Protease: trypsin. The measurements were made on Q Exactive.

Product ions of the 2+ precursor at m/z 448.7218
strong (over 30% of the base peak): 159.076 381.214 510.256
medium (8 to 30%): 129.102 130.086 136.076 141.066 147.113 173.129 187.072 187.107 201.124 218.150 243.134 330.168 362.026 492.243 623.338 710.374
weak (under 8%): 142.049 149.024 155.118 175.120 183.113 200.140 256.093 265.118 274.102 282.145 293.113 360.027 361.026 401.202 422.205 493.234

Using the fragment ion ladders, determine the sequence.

The precursor ion at m/z 448.7218 carries charge 2+, so its neutral mass is 895.429 Da.

y ions in order from the C-terminus, measured from water plus a proton (19.018):
y1 147.113: +128.095 = K
y2 218.150: +71.037 = A
y3 381.214: +163.064 = Y
y4 510.256: +129.042 = E
y5 623.338: +113.082 = L/I
y6 710.374: +87.036 = S
Whole peptide (MH+) minus the last y ion: 186.06 = a gap, perhaps W, or A + D, or E + G

b ladder, read from the N-terminal end, beginning with a proton (1.007):
b? 187.072: +186.065 = a gap, perhaps W, or A + D, or E + G
b? 274.102: +87.030 = S

Sequence with mass gaps: [186.065]SLEYAK. L stands for leucine or isoleucine, which have the same mass.

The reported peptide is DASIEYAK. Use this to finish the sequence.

- DA: calculated 186.064, observed 186.065
The whole peptide comes to 895.429 Da, against 895.429 measured.

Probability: 0.99
Peak annotations: y1-H2O+ (129.102) | y1-NH3+ (130.086) | imm Y (136.076) | y1+ (147.113) | a2+ (159.076) | b2+ (187.072) | y2-H2O+ (200.140) | y2-NH3+ (201.124) | y2+ (218.150) | int. IE (243.134) | b3-H2O+ (256.093) | int. EY-CO (265.118) | b3+ (274.102) | int. EY (293.113) | int. SIE (330.168) | y3+ (381.214) | int. ASIE (401.202) | y4-H2O+ (492.243) | y4-NH3+ (493.234) | y4+ (510.256) | y5+ (623.338) | y6+ (710.374)